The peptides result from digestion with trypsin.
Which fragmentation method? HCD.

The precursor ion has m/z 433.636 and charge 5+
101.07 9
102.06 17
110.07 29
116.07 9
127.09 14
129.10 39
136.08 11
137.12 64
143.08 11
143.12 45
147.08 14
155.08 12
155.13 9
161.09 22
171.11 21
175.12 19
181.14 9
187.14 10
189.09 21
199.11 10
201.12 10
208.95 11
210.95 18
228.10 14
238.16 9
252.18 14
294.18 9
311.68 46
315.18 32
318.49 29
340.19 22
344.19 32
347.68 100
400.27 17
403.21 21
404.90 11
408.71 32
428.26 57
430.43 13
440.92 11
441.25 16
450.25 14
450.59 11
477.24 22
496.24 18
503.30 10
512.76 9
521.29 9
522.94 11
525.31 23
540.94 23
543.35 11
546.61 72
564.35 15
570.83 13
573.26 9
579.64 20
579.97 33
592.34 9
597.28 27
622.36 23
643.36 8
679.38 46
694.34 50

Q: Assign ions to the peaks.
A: imm E at 102.06; imm H at 110.07; y1 at 175.12; b3 at 315.18; y8+++ at 318.49; y6++ at 344.19; a4 at 400.27; y3 at 403.21; y7++ at 408.71; b4 at 428.26; b12+++ at 450.25; y8++ at 477.24; y9++ at 512.76; y13+++ at 522.94; y14+++ at 546.61; b10++ at 570.83; y15+++ at 579.64; y15+++ M+1 at 579.97

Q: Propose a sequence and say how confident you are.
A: RGTLVAEREKAHEGARPMR
Probability: 99%

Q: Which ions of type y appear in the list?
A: y1, y3, y6, y7, y8, y9, y13, y14 and y15.

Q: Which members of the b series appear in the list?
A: b3, b4, b10 and b12.

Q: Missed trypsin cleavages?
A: Cleavage was missed after R1, R8 and K10, for a total of 3.